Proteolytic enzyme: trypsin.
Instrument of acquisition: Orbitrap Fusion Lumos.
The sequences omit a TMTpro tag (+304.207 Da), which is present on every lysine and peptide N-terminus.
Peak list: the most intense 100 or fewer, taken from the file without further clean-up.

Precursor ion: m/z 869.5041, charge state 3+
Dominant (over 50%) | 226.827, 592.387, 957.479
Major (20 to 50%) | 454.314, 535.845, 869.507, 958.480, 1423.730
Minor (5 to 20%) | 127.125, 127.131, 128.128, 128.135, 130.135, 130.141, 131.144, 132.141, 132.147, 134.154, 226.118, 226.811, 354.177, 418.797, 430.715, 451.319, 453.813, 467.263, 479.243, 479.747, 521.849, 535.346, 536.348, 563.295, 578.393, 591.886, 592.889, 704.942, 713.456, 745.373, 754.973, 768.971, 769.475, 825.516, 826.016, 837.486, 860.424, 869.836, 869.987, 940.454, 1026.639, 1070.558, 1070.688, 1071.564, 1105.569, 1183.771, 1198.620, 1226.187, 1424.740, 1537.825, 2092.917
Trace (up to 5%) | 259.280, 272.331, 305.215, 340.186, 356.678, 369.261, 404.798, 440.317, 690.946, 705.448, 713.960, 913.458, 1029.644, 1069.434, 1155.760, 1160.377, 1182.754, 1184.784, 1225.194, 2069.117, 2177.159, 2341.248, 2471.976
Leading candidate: KVAYLPQQLPPAEGMTVR
Match confidence: firm
PTMs: only the fixed ones | Formula: C106[13C]14H198N26[15N]4O31S | Theoretical neutral mass: 2605.4911 Da | Observed mass: 2605.490 Da | Order taken from the database: P6-Q7, P11-E13, G14-R18
What each peak is:
- 127.125: reporter
- 127.131: reporter
- 128.128: reporter
- 128.135: reporter
- 130.135: reporter
- 130.141: reporter
- 131.144: reporter
- 132.141: reporter
- 132.147: reporter
- 134.154: reporter
- 226.118: internal-PQ
- 305.215: intact tag
- 354.177: internal-PQQ
- 369.261: b1++
- 418.797: b2++
- 430.715: y8++
- 454.314: b3++
- 467.263: internal-LPQQ
- 479.243: y9++
- 479.747: y9++ iso1
- 535.845: b4++
- 536.348: b4++ iso1
- 563.295: y5
- 592.387: b5++
- 592.889: b5++ iso1
- 704.942: b7++
- 705.448: b7++ iso1
- 768.971: b8++
- 769.475: b8++ iso1
- 825.516: b9++
- 826.016: b9++ iso1
- 860.424: y8
- 869.507: parent+++
- 869.836: parent+++ iso1
- 940.454: y9-NH3
- 957.479: y9
- 958.480: y9 iso1
- 1070.558: y10
- 1070.688: b4
- 1071.564: y10 iso1
- 1183.771: b5
- 1184.784: b5 iso1
- 1198.620: y11
- 1423.730: y13
- 1424.740: y13 iso1